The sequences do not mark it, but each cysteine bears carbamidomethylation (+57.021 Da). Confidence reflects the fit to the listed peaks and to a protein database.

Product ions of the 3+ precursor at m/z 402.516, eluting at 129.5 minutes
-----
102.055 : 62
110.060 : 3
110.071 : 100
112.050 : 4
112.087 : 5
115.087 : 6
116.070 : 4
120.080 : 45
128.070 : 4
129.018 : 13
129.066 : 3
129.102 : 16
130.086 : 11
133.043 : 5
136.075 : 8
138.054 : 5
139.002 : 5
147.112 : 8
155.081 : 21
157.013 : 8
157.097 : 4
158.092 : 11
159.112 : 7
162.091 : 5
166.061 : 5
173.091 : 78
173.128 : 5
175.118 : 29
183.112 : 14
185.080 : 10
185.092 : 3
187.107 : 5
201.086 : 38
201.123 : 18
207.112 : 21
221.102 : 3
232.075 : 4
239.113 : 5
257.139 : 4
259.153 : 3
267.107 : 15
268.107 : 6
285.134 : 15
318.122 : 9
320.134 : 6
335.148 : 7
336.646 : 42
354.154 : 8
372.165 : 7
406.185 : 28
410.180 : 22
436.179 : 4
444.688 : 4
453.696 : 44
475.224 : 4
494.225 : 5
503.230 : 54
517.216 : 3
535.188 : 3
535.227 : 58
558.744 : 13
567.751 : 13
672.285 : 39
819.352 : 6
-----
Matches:
1) AEVSFHEACR 99%
Elemental formula: C50H76N16O17S
Calculated monoisotopic mass: 1204.5295 Da
Share of listed intensity explained: 77%
Bond coverage: 9 of 9
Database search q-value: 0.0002
Protein: Acyl-CoA thioesterase 2 C-terminal domain-containing protein (Bm17565, A0A4E9FDT2)
Location: 145-154
Species: Brugia malayi
Residues whose order the peaks leave open: none
Explained peaks: H immonium (110.071) | a2 (173.091) | E immonium (102.055) | y4 (535.227) | y8 2+ (503.230) | F immonium (120.080) | y7 2+ (453.696) | y5 2+ (336.646) | y5 (672.285) | b2 (201.086) | y1 (175.118) | y3 (406.185) | y6 2+ (410.180) | int(HE) (267.107) | int(FH) (285.134) | y9 2+ (567.751) | y9-H2O 2+ (558.744) | y1-NH3 (158.092) | y2-NH3 (318.122) | int(SFH-H2O) (354.154) | int(SFH) (372.165) | int(VS-CO) (159.112) | y2 (335.148) | y6 (819.352) | y8-H2O 2+ (494.225) | C(cam) immonium (133.043) | int(VS) (187.107) | int(HE-CO) (239.113) | R-NH3 immonium (112.087) | int(FH-CO) (257.139) | int(AC) (232.075) | y7-H2O 2+ (444.688) | y4-H2O (517.216)

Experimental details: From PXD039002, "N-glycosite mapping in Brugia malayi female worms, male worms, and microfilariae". The sample is from Brugia malayi. The sample: material: whole worms; time: adult male; treatment: PNGase F deglycosylation in 18O water; extract: total tryptic peptides (no enrichment). The peptides result from digestion with trypsin. Spectrometer: Q Exactive.